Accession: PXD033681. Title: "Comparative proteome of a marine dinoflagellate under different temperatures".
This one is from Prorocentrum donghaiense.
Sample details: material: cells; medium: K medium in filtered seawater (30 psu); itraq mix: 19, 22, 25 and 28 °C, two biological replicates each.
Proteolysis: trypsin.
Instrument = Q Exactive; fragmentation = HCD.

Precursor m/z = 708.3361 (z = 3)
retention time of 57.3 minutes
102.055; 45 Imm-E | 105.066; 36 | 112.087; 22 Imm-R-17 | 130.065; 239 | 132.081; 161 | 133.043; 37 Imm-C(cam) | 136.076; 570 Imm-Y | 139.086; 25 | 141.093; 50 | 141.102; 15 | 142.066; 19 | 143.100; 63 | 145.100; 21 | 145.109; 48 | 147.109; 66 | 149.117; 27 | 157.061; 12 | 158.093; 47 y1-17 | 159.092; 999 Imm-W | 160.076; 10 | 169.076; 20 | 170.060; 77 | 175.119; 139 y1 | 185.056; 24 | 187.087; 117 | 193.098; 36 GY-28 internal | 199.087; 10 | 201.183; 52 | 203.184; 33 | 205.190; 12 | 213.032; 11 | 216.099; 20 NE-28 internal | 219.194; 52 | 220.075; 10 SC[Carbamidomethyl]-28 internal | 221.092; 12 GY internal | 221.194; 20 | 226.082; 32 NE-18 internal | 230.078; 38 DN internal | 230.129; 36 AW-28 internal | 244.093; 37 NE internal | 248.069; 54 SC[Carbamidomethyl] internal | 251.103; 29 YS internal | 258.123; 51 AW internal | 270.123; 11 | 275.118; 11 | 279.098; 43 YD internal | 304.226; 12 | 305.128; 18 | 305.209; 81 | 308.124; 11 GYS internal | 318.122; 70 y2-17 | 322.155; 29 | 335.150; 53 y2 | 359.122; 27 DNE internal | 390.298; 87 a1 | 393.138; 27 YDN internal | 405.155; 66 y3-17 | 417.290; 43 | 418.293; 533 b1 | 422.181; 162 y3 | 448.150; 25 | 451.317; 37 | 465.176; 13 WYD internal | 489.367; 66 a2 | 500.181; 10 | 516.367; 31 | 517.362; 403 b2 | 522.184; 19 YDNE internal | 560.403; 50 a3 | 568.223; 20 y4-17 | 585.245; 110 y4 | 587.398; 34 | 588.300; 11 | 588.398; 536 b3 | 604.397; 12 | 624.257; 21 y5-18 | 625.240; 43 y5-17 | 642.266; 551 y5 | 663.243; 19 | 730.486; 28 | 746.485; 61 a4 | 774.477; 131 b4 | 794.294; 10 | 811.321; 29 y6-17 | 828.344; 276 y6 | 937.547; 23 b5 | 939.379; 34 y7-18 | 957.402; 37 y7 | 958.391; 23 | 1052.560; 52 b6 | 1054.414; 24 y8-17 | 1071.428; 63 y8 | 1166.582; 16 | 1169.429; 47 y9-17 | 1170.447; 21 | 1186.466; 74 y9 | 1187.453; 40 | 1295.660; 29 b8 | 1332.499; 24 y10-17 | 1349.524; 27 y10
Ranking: {"[iTRAQ8plex]-LVAWYDNEWGYSC[Carbamidomethyl]R": 0.99}
Chemical formula: C90[13C]7H135N24[15N]O27S
Share of listed intensity explained: 78%
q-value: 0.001
Neutral mass: 2121.986 Da
Residues whose order the peaks leave open: none